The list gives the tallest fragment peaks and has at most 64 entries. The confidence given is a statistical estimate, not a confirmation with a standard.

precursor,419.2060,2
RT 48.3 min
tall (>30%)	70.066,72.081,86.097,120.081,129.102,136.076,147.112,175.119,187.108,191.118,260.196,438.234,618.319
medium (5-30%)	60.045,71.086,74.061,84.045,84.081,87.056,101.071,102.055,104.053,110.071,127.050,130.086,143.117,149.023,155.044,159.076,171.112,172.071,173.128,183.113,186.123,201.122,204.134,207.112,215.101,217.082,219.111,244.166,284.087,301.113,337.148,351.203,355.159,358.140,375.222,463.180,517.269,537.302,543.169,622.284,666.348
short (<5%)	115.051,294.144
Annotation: 147.112 y1 +K; 204.134 y2 +G; 351.203 y3 +F; 438.234 y4 +S; 537.302 y5 +V; 666.348 y6 +E; 172.071 b2 +GN; 301.113 b3 +E; 129.102 y1-18; 130.086 y1-17; 186.123 y2-18; 187.108 y2-17; 155.044 b2-17; 284.087 b3-17; 60.045 immonium S; 72.081 immonium V; 84.045 immonium E-18; 84.081 immonium K-17; 87.056 immonium N; 102.055 immonium E; 120.081 immonium F
Match: GNEVSFGK - 90%
Modified residues: none
Chemical formula: C36H56N10O13
Calculated monoisotopic mass: 836.4028 Da
Mass error: -6.4 ppm
Backbone bonds with an ion: 6 of 7
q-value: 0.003
Stretches of unproven order: G1-N2

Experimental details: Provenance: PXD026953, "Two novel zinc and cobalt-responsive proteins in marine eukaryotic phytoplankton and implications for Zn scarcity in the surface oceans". Sample details: organism: Thalassiosira pseudonana; strain: CCMP1335; material: whole cells; treatment: zinc added (no cobalt); time: log phase; medium: EDTA-buffered trace metal seawater medium. Proteolytic enzyme: trypsin. Data acquired on Q Exactive.